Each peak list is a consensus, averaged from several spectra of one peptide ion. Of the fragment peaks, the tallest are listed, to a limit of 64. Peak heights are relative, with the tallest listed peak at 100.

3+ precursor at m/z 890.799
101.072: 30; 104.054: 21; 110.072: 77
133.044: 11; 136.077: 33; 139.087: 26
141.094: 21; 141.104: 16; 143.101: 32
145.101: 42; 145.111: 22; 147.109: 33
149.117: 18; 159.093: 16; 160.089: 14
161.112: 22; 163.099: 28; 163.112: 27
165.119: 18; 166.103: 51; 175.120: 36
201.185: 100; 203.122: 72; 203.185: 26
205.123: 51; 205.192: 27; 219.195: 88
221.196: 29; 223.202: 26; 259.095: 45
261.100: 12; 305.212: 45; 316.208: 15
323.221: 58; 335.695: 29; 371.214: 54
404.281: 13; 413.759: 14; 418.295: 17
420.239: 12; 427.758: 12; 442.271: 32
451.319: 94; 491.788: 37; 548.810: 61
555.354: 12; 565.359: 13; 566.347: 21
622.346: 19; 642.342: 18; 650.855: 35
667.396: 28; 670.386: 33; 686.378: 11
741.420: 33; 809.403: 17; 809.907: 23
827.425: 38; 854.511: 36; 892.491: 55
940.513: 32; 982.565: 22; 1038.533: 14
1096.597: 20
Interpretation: [iTRAQ8plex]-HLDAIQNFGAMDILC[Carbamidomethyl]TDK[iTRAQ8plex] [0.99]
Chemical formula: C102[13C]14H188N30[15N]2O35S2
Cleavages seen: 16 of 17
Protein's organism: Escherichia coli
Stretches of unproven order: M11-D12
Ions assigned: 451.319 is y1, 566.347 is y2, 667.396 is y3, 827.425 is y4, 940.513 is y5, 442.271 is b1, 555.354 is b2, 670.386 is b3, 335.695 is b3++, 741.420 is b4, 371.214 is b4++, 854.511 is b5, 427.758 is b5++, 982.565 is b6, 491.788 is b6++, 1096.597 is b7, 548.810 is b7++, 622.346 is b8++, 650.855 is b9++, 686.378 is b10++, 809.403 is b12++, 642.342 is b9-NH3++, 101.072 is imm Q, 104.054 is imm M, 110.072 is imm H, 133.044 is imm C(cam), 305.212 is whole tag, 809.907 is b12++ isotope

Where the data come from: Material from Escherichia coli was analysed. Note that fragmentation was by HCD.